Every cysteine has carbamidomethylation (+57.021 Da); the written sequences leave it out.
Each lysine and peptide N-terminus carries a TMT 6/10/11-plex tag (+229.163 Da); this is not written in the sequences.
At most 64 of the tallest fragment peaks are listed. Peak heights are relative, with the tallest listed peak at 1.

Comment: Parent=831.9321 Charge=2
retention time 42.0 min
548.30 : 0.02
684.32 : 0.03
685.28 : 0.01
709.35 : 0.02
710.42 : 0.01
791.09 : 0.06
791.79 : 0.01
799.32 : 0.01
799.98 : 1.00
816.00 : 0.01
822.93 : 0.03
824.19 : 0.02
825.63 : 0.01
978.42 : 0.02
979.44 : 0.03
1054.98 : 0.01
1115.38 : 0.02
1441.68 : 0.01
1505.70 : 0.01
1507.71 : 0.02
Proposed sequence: GYQM[+15.9949]NFETAK (50%) or other (50%)
Labelled peaks: 548.30: y3, 1115.38: b7, 822.93: p-H2O^2

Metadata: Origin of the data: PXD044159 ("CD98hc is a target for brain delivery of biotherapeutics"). The biological source of the sample is Homo sapiens. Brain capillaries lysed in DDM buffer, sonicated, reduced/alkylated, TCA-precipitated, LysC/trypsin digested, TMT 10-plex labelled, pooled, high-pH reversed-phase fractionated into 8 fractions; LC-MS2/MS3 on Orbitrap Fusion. Protease: trypsin. Instrument: Orbitrap Fusion (fragmentation by CID). Fragment m/z values are accurate only to about 0.5.